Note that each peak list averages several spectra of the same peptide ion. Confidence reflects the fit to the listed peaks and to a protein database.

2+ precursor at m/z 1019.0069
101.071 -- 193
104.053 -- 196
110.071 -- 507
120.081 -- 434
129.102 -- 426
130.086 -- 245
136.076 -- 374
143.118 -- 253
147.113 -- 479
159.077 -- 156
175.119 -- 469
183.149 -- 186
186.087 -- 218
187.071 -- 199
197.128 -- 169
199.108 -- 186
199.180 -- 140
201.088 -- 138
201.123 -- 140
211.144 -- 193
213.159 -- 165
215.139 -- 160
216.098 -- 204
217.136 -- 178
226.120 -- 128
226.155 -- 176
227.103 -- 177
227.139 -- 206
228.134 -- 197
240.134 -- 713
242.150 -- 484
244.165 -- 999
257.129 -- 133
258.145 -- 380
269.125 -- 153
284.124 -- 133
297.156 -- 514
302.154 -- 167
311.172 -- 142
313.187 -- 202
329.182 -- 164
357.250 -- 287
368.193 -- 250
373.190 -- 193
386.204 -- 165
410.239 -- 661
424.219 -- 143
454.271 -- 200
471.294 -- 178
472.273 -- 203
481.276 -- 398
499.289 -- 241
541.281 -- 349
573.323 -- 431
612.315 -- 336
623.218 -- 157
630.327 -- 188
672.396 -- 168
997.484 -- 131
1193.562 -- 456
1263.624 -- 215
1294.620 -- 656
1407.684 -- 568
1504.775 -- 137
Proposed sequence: ASVAGLMITTEC[Carbamidomethyl]MVTDLPK
Conf.: almost certain
Cleavages seen: 13 of 18
From protein: Chaperonin GroEL (groEL, P0A6F5)
Species: Escherichia coli
Ions assigned:
101.071 -- 193 (?)
104.053 -- 196 (imm M)
110.071 -- 507 (?)
120.081 -- 434 (?)
129.102 -- 426 (y1-H2O)
130.086 -- 245 (y1-NH3)
136.076 -- 374 (?)
143.118 -- 253 (?)
147.113 -- 479 (y1)
159.077 -- 156 (b2)
175.119 -- 469 (?)
183.149 -- 186 (internal-LP-CO)
186.087 -- 218 (?)
187.071 -- 199 (?)
197.128 -- 169 (internal-IT-H2O)
199.108 -- 186 (?)
199.180 -- 140 (?)
201.088 -- 138 (?)
201.123 -- 140 (internal-VT)
211.144 -- 193 (internal-LP)
213.159 -- 165 (?)
215.139 -- 160 (internal-IT)
216.098 -- 204 (?)
217.136 -- 178 (?)
226.120 -- 128 (?)
226.155 -- 176 (y2-H2O)
227.103 -- 177 (?)
227.139 -- 206 (y2-NH3)
228.134 -- 197 (internal-VAG)
240.134 -- 713 (b3-H2O)
242.150 -- 484 (internal-AGL)
244.165 -- 999 (y2)
257.129 -- 133 (?)
258.145 -- 380 (b3)
269.125 -- 153 (?)
284.124 -- 133 (?)
297.156 -- 514 (?)
302.154 -- 167 (internal-GLM)
311.172 -- 142 (b4-H2O)
313.187 -- 202 (?)
329.182 -- 164 (b4)
357.250 -- 287 (y3)
368.193 -- 250 (b5-H2O)
373.190 -- 193 (internal-AGLM)
386.204 -- 165 (b5)
410.239 -- 661 (?)
424.219 -- 143 (?)
454.271 -- 200 (y4-H2O)
471.294 -- 178 (a6)
472.273 -- 203 (y4)
481.276 -- 398 (b6-H2O)
499.289 -- 241 (b6)
541.281 -- 349 (?)
573.323 -- 431 (y5)
612.315 -- 336 (b7-H2O)
623.218 -- 157 (?)
630.327 -- 188 (b7)
672.396 -- 168 (y6)
997.484 -- 131 (?)
1193.562 -- 456 (y10)
1263.624 -- 215 (?)
1294.620 -- 656 (?)
1407.684 -- 568 (y12)
1504.775 -- 137 (?)

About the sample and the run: Sample source (organism): Escherichia coli. Fragmentation type: HCD.